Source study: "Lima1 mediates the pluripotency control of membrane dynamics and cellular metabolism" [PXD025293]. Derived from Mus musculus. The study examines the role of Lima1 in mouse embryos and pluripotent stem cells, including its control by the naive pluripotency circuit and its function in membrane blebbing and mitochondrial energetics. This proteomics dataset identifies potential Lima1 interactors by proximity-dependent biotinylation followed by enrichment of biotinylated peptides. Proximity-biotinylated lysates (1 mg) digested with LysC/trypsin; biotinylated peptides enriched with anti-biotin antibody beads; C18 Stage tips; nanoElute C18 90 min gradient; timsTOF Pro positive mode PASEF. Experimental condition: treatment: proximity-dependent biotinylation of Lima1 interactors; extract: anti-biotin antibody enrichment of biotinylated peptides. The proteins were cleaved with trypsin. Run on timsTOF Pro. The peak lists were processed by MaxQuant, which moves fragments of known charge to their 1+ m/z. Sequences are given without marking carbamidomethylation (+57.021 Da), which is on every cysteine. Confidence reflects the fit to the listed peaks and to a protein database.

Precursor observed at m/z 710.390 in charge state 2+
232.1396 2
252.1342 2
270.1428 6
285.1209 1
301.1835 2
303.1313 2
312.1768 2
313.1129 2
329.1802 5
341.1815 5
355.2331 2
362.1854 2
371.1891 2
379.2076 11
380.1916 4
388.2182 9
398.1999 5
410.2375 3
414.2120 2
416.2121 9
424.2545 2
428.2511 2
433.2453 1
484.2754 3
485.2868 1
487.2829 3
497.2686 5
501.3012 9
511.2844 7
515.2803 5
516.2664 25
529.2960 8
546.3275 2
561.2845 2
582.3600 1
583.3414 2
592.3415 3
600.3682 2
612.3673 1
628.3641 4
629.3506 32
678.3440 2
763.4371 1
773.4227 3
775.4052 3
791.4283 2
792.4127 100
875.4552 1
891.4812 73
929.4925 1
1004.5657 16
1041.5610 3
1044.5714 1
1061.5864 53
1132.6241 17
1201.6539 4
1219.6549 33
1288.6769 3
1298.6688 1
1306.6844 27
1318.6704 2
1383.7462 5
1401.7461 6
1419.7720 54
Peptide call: LSSAGLVYLHFGR [very high, 99%]
Theoretical neutral mass: 1418.7670 Da
Intensity explained: 88%
Backbone bonds with an ion: 11 of 12
Organism: Mus musculus
Interpreted peaks: 232.1396 [y2]; 270.1428 [b3-H2O]; 303.1313 [int SSAG]; 329.1802 [int SAGL]; 341.1815 [b4-H2O]; 362.1854 [y3-NH3]; 379.2076 [y3]; 388.2182 [a5]; 398.1999 [b5-H2O]; 414.2120 [int YLH]; 416.2121 [b5]; 433.2453 [int GLVY]; 501.3012 [a6]; 511.2844 [b6-H2O]; 516.2664 [y4]; 529.2960 [b6]; 561.2845 [int YLHF]; 600.3682 [a7]; 628.3641 [b7]; 629.3506 [y5]; 763.4371 [a8]; 773.4227 [b8-H2O]; 791.4283 [b8]; 792.4127 [y6]; 891.4812 [y7]; 1004.5657 [y8]; 1041.5610 [b10]; 1061.5864 [y9]; 1132.6241 [y10]; 1201.6539 [y11-H2O]; 1219.6549 [y11]; 1288.6769 [y12-H2O]; 1306.6844 [y12]; 1419.7720 [prec]